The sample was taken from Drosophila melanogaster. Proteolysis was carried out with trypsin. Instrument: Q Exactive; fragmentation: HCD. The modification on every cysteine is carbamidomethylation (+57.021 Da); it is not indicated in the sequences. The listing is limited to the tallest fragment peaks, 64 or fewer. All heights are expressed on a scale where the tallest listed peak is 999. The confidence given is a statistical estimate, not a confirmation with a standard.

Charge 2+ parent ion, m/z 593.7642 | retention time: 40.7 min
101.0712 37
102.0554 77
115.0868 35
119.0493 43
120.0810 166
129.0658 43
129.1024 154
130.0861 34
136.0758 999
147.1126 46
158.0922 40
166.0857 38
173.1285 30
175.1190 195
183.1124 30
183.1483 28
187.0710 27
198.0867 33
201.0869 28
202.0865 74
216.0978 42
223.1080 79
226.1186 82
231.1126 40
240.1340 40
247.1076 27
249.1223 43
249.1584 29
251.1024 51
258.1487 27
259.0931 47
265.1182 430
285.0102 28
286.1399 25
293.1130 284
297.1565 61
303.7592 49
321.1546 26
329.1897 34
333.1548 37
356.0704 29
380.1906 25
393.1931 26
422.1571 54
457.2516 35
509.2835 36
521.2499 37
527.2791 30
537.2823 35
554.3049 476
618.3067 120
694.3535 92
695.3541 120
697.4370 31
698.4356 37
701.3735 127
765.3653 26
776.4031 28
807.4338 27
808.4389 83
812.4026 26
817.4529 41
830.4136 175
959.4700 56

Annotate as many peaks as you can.
175.1190 → y1 +R
393.1931 → y3 +AM[+15.9949]
521.2499 → y4 +Q
618.3067 → y5 +P
765.3653 → y6 +F
293.1130 → b2 +YE
422.1571 → b3 +E
158.0922 → y1-NH3
457.2516 → y4-CH4SO
554.3049 → y5-CH4SO
701.3735 → y6-CH4SO
830.4136 → y7-CH4SO
265.1182 → a2
226.1186 → int PQ
259.0931 → int EE
297.1565 → int PQA
101.0712 → imm Q
102.0554 → imm E
120.0810 → imm F
136.0758 → imm Y

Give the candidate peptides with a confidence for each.
YEEFPQAM[+15.9949]R
P(correct): 0.99

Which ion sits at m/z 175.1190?
The peak at m/z 175.1190 is the ion y1, which here means the last residue (R), charge 1+.